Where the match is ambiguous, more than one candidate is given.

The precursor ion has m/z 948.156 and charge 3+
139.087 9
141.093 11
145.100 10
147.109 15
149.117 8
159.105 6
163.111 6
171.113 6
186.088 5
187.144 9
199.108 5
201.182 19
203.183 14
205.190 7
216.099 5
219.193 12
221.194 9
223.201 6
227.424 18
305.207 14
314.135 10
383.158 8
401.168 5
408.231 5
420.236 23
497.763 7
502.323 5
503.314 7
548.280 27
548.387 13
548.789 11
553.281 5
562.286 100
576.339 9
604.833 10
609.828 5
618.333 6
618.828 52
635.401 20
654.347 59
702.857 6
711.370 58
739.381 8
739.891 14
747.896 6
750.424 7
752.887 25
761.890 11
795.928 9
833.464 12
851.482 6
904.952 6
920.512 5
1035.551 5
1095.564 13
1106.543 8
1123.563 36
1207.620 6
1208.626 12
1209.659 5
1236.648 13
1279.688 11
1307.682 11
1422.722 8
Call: [iTRAQ8plex]-DRPSFSEIANTLGDSPTDSK[iTRAQ8plex]P, near certain
Modified residues: an iTRAQ 8-plex tag on the N-terminus and an iTRAQ 8-plex tag on K20; Theoretical neutral mass: 2841.4606 Da; Matched intensity: 62%; Precursor neutral mass: 2841.446 Da; Order not shown by the fragments: P3-S6, G13-D14, S15-P16, S19-P21
Peak assignments: 635.401: y3, 750.424: y4, 851.482: y5, 1035.551: y7, 1207.620: y9, 420.236: b1, 576.339: b2, 497.763: b6^2+, 1123.563: b7, 562.286: b7^2+, 1236.648: b8, 618.828: b8^2+, 1307.682: b9, 654.347: b9^2+, 711.370: b10^2+, 761.890: b11^2+, 833.464: y5-H2O, 1106.543: b7-NH3, 553.281: b7-H2O^2+, 609.828: b8-H2O^2+, 702.857: b10-NH3^2+, 752.887: b11-H2O^2+, 1095.564: a7, 1279.688: a9, 171.113: internal LG, 186.088: internal AN, 199.108: internal PT, 216.099: internal NT, 314.135: internal PTD, 401.168: internal DSPT

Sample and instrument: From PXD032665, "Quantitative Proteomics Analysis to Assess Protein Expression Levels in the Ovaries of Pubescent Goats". This sample is of Capra hircus origin. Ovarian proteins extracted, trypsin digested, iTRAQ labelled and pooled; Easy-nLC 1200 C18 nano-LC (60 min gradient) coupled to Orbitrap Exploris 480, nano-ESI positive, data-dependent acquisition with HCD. Experimental condition: strain: Anhui white goat; material: ovary; itraq mix: prepubertal and pubertal ovaries. For digestion, trypsin was used.